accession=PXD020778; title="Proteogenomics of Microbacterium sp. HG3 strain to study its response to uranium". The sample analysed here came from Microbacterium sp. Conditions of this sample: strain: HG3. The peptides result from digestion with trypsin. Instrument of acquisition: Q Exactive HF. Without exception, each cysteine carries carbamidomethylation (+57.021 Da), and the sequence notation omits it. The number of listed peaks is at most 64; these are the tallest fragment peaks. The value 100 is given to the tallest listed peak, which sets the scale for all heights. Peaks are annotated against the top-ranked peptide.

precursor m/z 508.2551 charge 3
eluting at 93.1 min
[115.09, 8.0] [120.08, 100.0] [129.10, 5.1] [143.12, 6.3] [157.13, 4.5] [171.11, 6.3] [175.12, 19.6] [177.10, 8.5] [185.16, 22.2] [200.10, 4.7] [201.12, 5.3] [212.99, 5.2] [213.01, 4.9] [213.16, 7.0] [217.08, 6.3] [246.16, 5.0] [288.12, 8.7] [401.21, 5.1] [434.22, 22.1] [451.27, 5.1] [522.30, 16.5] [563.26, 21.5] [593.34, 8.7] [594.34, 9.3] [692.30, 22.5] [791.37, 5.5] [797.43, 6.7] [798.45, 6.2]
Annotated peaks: 175.12 y1+ +R; 246.16 y2+ +A; 434.22 y4+ +GM; 563.26 y5+ +E; 692.30 y6+ +E; 791.37 y7+ +V; 217.08 b2+ +TD; 288.12 b3+ +A; 401.21 b4+ +I; 143.12 int. AV-CO; 171.11 int. AV; 120.08 immonium F
Putative IDs:
#1 TDAILFAVEEGMAR - very high, 99%
Elemental formula: C66H107N17O22S | Mass error: -4.1 ppm | Matched intensity: 64% | Bond coverage: 9 of 13 | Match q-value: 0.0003 | Order not fixed by the main ion series: T1-D2, L5-A7, G11-M12
Probable second peptide in the scan: VLVAQAAAGFAAYLR, 3+, precursor 507.62. Ions: 213.16 b2+; 451.27 y3+; 522.30 y4+; 593.34 y5+; 797.43 y7+